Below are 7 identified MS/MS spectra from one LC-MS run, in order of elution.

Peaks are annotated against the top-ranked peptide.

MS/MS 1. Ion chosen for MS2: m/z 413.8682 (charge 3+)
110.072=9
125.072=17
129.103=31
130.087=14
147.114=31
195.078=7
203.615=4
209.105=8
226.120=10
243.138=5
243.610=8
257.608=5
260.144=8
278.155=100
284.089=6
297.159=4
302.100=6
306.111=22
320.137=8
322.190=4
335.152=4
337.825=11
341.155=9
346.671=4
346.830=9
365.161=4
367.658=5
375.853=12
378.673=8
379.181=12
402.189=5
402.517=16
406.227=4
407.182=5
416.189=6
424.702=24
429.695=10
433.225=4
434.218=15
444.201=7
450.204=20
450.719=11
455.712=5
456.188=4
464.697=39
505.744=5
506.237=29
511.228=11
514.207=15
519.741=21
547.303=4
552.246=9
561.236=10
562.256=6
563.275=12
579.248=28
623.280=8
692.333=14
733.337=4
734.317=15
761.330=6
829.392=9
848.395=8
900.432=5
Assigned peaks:
- 147.114: y1 +K
- 278.155: y2 +M
- 450.204: y4 +GN[+0.9840]
- 579.248: y5 +E
- 692.333: y6 +I
- 346.671: y6^2
- 829.392: y7 +H
- 900.432: y8 +A
- 450.719: y8^2
- 563.275: y10^2 +PQ
- 375.853: y10^3
- 129.103: y1-H2O
- 130.087: y1-NH3
- 260.144: y2-H2O
- 561.236: y5-H2O
- 505.744: y9-H2O^2
- 506.237: y9-NH3^2
- 195.078: b2-NH3
- 284.089: int(EGN[+0.9840]-H2O)
- 297.159: int(PQA)
- 302.100: int(EGN[+0.9840])
- 322.190: int(AHI)
- 434.218: int(PQAH)
- 547.303: int(PQAHI)
- 110.072: imm. H
Best hit: NPQAHIEGN[+0.9840]MK
Estimated probability: 0.99
Explained intensity: 51% | From protein: GDP-mannose 4,6 dehydratase (GMDS, O60547) | Species: Homo sapiens

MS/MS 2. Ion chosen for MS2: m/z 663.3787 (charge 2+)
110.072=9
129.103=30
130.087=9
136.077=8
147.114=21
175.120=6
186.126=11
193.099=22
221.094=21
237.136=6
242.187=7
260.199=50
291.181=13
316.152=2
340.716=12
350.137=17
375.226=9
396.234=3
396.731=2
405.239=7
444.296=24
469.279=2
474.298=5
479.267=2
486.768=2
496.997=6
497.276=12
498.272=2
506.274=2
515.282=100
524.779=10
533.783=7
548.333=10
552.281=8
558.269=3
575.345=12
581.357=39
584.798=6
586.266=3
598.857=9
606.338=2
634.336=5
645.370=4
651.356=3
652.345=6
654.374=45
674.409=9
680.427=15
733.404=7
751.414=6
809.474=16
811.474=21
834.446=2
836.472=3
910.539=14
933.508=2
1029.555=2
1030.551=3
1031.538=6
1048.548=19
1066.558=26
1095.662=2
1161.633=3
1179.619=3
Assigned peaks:
- 147.114: y1 +K
- 260.199: y2 +L
- 375.226: y3 +D
- 474.298: y4 +V
- 575.345: y5 +T
- 674.409: y6 +V
- 811.474: y7 +H
- 910.539: y8 +V
- 1095.662: y10 +GK
- 548.333: y10^2
- 598.857: y11^2 +T
- 515.282: b5
- 652.345: b6 +H
- 751.414: b7 +V
- 1066.558: b10 +TVD
- 533.783: b10^2
- 129.103: y1-H2O
- 130.087: y1-NH3
- 242.187: y2-H2O
- 497.276: b5-H2O
- 634.336: b6-H2O
- 733.404: b7-H2O
- 834.446: b8-H2O
- 1048.548: b10-H2O
- 524.779: b10-H2O^2
- 1161.633: b11-H2O
- 654.374: precursor-H2O^2
- 186.126: int(GK)
- 237.136: int(VH)
- 316.152: int(TVD)
- 110.072: imm. H
Best hit: ETGKVHVTVDLK
Estimated probability: 0.99
Explained intensity: 64% | From protein: GDP-mannose 4,6 dehydratase (GMDS, O60547) | Species: Homo sapiens

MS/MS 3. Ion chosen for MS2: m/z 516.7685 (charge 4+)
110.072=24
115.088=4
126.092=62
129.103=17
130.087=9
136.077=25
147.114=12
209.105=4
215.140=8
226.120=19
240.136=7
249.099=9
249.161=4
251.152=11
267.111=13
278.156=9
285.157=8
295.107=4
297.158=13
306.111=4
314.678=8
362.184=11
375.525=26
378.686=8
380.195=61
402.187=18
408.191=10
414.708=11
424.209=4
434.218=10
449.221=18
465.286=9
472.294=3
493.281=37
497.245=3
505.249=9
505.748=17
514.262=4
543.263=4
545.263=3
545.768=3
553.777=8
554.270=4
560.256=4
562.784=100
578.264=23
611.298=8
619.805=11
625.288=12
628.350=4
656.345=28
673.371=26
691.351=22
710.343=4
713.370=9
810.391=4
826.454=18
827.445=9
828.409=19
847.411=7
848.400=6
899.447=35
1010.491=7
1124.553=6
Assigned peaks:
- 147.114: y1 +K
- 278.156: y2 +M
- 449.221: y4 +GN
- 578.264: y5 +E
- 691.351: y6 +I
- 828.409: y7 +H
- 414.708: y7^2
- 899.447: y8 +A
- 514.262: y9^2 +Q
- 1124.553: y10 +P
- 562.784: y10^2
- 375.525: y10^3
- 619.805: y11^2 +N
- 380.195: b3 +IEH
- 493.281: b4 +L
- 656.345: b5 +Y
- 826.454: b6 +K[+42.0106]
- 129.103: y1-H2O
- 130.087: y1-NH3
- 560.256: y5-H2O
- 810.391: y7-H2O
- 505.249: y9-H2O^2
- 505.748: y9-NH3^2
- 553.777: y10-H2O^2
- 554.270: y10-NH3^2
- 611.298: y11-NH3^2
- 362.184: b3-H2O
- 215.140: a2
- 465.286: a4
- 628.350: a5
- 209.105: int(AH)
- 226.120: int(PQ)
- 249.099: int(EH-H2O)
- 251.152: int(HL)
- 267.111: int(EH)
- 285.157: int(K[+42.0106]N)
- 297.158: int(PQA)
- 434.218: int(PQAH)
- 543.263: int(EHLY)
- 110.072: imm. H
- 126.092: imm. K(ac)-NH3
- 136.077: imm. Y
Best hit: IEHLYK[+42.0106]NPQAHIEGNMK
Estimated probability: 0.98
Explained intensity: 82% | From protein: GDP-mannose 4,6 dehydratase (GMDS, O60547) | Species: Homo sapiens

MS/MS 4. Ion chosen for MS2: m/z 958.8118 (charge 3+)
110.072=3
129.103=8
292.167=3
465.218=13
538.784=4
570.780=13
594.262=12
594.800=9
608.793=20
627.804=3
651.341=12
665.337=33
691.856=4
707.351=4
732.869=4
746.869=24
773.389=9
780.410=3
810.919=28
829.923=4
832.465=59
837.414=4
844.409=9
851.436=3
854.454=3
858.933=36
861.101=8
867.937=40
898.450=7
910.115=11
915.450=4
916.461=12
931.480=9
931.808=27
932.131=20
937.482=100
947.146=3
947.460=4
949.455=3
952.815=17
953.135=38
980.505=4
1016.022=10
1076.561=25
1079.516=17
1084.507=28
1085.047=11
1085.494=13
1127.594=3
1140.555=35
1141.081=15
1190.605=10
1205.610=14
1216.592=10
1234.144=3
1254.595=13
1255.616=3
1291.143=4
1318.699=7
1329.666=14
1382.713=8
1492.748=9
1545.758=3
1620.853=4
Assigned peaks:
- 465.218: y4
- 594.262: y5 +E
- 707.351: y6 +I
- 844.409: y7 +H
- 915.450: y8 +A
- 1140.555: y10 +PQ
- 570.780: y10^2
- 1254.595: y11 +N
- 627.804: y11^2
- 1382.713: y12 +K
- 691.856: y12^2
- 1545.758: y13 +Y
- 773.389: y13^2
- 829.923: y14^2 +L
- 898.450: y15^2 +H
- 1079.516: b10
- 1216.592: b11 +H
- 608.793: b11^2
- 1329.666: b12 +L
- 665.337: b12^2
- 1492.748: b13 +Y
- 746.869: b13^2
- 1620.853: b14 +K
- 810.919: b14^2
- 867.937: b15^2 +N
- 916.461: b16^2 +P
- 980.505: b17^2 +Q
- 1016.022: b18^2 +A
- 1141.081: b20^2 +HI
- 1205.610: b21^2 +E
- 1234.144: b22^2 +G
- 1291.143: b23^2 +N
- 129.103: y1-H2O
- 780.410: y7-CH4SO
- 1076.561: y10-CH4SO
- 538.784: y10-CH4SO^2
- 1190.605: y11-CH4SO
- 1318.699: y12-CH4SO
- 858.933: b15-H2O^2
- 937.482: precursor-CH4SO^3
- 952.815: precursor-H2O^3
- 953.135: precursor-NH3^3
- 292.167: int(YK)
- 110.072: imm. H
Best hit: SSSFNTGRIEHLYKNPQAHIEGNM[+15.9949]K
Estimated probability: 0.99
Explained intensity: 73% | From protein: GDP-mannose 4,6 dehydratase (GMDS, O60547) | Species: Homo sapiens

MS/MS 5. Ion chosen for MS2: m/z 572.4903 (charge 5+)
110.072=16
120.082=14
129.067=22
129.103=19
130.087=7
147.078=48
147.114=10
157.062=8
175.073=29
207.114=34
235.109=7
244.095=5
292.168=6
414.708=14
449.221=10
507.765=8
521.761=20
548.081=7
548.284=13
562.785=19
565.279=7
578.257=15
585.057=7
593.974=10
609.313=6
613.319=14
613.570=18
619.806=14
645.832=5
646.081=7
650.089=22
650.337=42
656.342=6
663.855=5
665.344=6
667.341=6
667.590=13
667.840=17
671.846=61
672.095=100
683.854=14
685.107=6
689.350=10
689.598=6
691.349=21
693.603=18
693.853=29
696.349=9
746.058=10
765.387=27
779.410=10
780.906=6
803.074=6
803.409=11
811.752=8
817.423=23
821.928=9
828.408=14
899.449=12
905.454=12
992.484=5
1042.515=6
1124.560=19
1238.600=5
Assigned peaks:
- 147.114: y1 +K
- 449.221: y4 +GNM
- 691.349: y6 +IE
- 828.408: y7 +H
- 414.708: y7^2
- 899.449: y8 +A
- 1124.560: y10 +PQ
- 562.785: y10^2
- 1238.600: y11 +N
- 619.806: y11^2
- 683.854: y12^2 +K
- 765.387: y13^2 +Y
- 821.928: y14^2 +L
- 548.284: y14^3
- 593.974: y15^3 +H
- 779.410: y20^3
- 817.423: y21^3 +N
- 175.073: b2 +SS
- 129.103: y1-H2O
- 130.087: y1-NH3
- 157.062: b2-H2O
- 244.095: b3-H2O
- 147.078: a2
- 110.072: imm. H
- 120.082: imm. F
Best hit: SSSFNTGRIEHLYKNPQAHIEGNMK
Estimated probability: 0.99
Explained intensity: 39% | From protein: GDP-mannose 4,6 dehydratase (GMDS, O60547) | Species: Homo sapiens

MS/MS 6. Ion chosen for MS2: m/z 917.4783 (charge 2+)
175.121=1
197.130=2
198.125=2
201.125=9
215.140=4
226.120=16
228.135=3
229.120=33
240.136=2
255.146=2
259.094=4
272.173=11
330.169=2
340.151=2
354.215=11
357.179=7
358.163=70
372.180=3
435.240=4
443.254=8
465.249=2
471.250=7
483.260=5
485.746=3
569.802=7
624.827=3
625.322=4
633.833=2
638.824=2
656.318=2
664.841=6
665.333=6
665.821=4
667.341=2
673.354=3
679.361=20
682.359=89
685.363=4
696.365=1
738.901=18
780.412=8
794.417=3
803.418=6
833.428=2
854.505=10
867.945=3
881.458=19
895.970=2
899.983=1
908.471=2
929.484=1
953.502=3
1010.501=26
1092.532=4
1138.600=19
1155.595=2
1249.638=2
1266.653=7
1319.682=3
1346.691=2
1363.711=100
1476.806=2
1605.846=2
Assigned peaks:
- 175.121: y1 +R
- 272.173: y2 +P
- 435.240: y3 +Y
- 679.361: y5 +PF
- 780.412: y6 +T
- 881.458: y7 +T
- 1010.501: y8 +E
- 1138.600: y9 +K
- 569.802: y9^2
- 1266.653: y10 +Q
- 633.833: y10^2
- 1363.711: y11 +P
- 682.359: y11^2
- 1476.806: y12 +I
- 738.901: y12^2
- 1605.846: y13 +E
- 803.418: y13^2
- 867.945: y14^2 +Q[+0.9840]
- 229.120: b2 +VQ[+0.9840]
- 358.163: b3 +E
- 471.250: b4 +I
- 696.365: b6 +PQ
- 953.502: b8 +KE
- 1155.595: b10 +TT
- 255.146: y2-NH3
- 1249.638: y10-NH3
- 624.827: y10-H2O^2
- 625.322: y10-NH3^2
- 1346.691: y11-NH3
- 673.354: y11-H2O^2
- 794.417: y13-H2O^2
- 340.151: b3-H2O
- 201.125: a2
- 330.169: a3
- 443.254: a4
- 908.471: precursor-H2O^2
- 198.125: int(PQ-CO)
- 226.120: int(PQ)
- 259.094: int(Q[+0.9840]E)
- 354.215: int(PQK)
- 372.180: int(Q[+0.9840]EI)
- 483.260: int(PQKE)
Best hit: VQ[+0.9840]EIPQKETTPFYPR
Estimated probability: 0.99
Explained intensity: 88% | From protein: GDP-mannose 4,6 dehydratase (GMDS, O60547) | Species: Homo sapiens

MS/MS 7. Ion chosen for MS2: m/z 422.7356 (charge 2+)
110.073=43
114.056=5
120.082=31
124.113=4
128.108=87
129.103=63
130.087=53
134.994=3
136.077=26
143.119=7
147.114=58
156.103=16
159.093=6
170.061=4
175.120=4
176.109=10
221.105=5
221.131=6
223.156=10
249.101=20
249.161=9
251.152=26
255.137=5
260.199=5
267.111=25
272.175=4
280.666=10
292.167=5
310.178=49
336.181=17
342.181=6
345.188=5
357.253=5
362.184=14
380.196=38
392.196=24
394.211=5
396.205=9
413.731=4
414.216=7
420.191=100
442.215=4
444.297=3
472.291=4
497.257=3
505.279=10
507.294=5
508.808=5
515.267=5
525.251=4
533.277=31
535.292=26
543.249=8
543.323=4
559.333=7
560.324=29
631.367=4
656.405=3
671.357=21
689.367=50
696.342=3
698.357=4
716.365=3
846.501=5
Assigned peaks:
- 147.114: y1 +K
- 310.178: y2 +Y
- 560.324: y4 +HL
- 280.666: y4^2
- 689.367: y5 +E
- 345.188: y5^2
- 156.103: b1 +[+42.0106]-I
- 535.292: b4 +EHL
- 698.357: b5 +Y
- 129.103: y1-H2O
- 130.087: y1-NH3
- 292.167: y2-H2O
- 671.357: y5-H2O
- 336.181: y5-H2O^2
- 128.108: a1
- 394.211: a3
- 507.294: a4
- 413.731: precursor-H2O^2
- 223.156: int(HL-CO)
- 249.101: int(EH-H2O)
- 251.152: int(HL)
- 267.111: int(EH)
- 362.184: int(EHL-H2O)
- 380.196: int(EHL)
- 414.216: int(HLY)
- 110.073: imm. H
- 136.077: imm. Y
Best hit: [+42.0106]-IEHLYK
Estimated probability: 0.85
Runners-up: something unlisted, probability 0.15
Explained intensity: 67% | From protein: GDP-mannose 4,6 dehydratase (GMDS, O60547) | Species: Homo sapiens

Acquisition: Sample organism: Homo sapiens. enzyme=trypsin. Ion dissociation was performed by HCD.